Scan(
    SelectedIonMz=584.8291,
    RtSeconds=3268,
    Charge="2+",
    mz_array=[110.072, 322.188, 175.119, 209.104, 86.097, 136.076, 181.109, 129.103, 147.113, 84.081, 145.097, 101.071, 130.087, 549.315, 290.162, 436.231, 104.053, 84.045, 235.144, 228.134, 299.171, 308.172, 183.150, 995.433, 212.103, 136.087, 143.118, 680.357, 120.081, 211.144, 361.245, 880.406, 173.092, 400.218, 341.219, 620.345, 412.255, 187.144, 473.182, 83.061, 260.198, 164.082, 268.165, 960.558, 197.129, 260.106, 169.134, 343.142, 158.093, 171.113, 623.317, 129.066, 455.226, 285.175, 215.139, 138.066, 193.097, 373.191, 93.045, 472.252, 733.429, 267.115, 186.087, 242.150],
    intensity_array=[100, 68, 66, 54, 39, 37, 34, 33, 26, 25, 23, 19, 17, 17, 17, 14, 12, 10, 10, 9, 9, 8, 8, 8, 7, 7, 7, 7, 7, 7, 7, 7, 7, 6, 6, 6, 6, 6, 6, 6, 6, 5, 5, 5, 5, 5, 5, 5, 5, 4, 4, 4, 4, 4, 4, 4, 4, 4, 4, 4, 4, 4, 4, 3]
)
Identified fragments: 84.05 -> Q-NH3 immonium; 84.08 -> K-NH3 immonium; 86.10 -> L/I immonium; 101.07 -> Q immonium; 104.05 -> M immonium; 110.07 -> H immonium; 129.10 -> y(1)-H2O; 130.09 -> y(1)-NH3; 143.12 -> internal-AV-CO; 147.11 -> y(1); 171.11 -> internal-AV; 181.11 -> a(2); 187.14 -> internal-TL-CO; 197.13 -> internal-TL-H2O; 209.10 -> b(2); 215.14 -> internal-TL; 228.13 -> internal-VQ; 242.15 -> internal-QI; 260.11 -> internal-MQ; 260.20 -> y(2); 290.16 -> b(3)-H2O; 299.17 -> internal-AVQ; 308.17 -> b(3); 341.22 -> internal-VQI; 361.25 -> y(3); 373.19 -> internal-QIM; 412.26 -> internal-AVQI; 436.23 -> b(4); 549.32 -> b(5); 620.35 -> y(5); 680.36 -> b(6); 733.43 -> y(6); 960.56 -> y(8)
Candidate: HAVQIMQTLK (prob. 99%)
Formula: C51H89N15O14S; Precursor mass error: +0.2 ppm; Share of listed intensity explained: 61%; Cleavages seen: 8 of 9; Measured neutral mass: 1167.644 Da; Order taken from the database: H1-A2

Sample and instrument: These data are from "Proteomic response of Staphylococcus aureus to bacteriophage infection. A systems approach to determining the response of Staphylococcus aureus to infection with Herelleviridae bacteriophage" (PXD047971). The analysed material came from Staphylococcus aureus. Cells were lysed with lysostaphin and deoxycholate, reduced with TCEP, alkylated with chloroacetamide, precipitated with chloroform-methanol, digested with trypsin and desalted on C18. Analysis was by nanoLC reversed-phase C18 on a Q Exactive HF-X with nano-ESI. Sample conditions: strain: SA191REV (sequence type 239); material: cells; medium: LB. Peptides were produced with trypsin as the protease.